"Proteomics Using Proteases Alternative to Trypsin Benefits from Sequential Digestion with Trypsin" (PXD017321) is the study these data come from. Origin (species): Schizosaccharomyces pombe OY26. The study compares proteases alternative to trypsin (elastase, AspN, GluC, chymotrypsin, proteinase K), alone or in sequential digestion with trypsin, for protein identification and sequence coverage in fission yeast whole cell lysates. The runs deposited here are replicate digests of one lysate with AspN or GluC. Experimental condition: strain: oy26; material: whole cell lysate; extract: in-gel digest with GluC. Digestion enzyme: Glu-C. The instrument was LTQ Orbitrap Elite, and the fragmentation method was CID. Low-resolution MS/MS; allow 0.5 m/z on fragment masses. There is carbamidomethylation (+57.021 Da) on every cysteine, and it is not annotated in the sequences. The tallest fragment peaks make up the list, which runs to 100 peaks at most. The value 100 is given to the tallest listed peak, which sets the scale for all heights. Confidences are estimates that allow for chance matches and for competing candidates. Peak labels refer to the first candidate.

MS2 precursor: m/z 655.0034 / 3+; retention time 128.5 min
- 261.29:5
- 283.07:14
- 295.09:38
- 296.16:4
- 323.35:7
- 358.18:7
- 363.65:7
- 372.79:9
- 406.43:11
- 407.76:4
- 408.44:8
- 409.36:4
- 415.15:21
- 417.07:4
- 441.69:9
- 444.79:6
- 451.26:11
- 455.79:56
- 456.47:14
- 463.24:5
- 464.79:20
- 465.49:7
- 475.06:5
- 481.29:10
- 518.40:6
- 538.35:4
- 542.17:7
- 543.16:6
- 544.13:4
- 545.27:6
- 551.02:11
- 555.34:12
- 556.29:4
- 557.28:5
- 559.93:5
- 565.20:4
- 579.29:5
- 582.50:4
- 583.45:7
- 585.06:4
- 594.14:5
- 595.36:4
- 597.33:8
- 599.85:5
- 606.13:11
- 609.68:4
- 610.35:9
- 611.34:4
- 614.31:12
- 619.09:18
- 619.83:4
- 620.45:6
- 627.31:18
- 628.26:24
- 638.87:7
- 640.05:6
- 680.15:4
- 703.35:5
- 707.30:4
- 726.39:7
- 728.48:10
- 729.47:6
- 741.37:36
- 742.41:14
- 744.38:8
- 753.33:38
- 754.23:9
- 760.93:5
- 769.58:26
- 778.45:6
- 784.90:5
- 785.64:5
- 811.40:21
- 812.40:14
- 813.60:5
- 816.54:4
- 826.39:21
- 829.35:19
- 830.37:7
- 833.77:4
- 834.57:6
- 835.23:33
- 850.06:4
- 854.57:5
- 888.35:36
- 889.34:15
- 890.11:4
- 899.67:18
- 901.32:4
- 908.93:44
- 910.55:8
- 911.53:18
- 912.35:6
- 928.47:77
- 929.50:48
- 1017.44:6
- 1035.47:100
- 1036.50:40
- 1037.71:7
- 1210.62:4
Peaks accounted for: 295.09 y(2) | 555.34 y(4) | 753.33 y(6) | 1035.47 y(9) | 614.31 b(6) | 728.48 b(7) | 829.35 b(8) | 415.15 b(8)^2 | 928.47 b(9) | 464.79 b(9)^2 | 1210.62 b(12) | 835.23 b(16)^2 | 908.93 b(17)^2 | 811.40 b(8)-18 | 455.79 b(9)-18^2 | 769.58 b(15)-18^2 | 899.67 b(17)-18^2 | 556.29 y(4) isotope | 729.47 b(7) isotope | 754.23 y(6) isotope | 812.40 b(8)-18 isotope | 830.37 b(8) isotope | 929.50 b(9) isotope | 1036.50 y(9) isotope
Top candidate: IAPNFANTVPGQPTFLFE [secure, 99%]
Modifications: none
Error: -0.2 ppm
Bond coverage: 8 of 17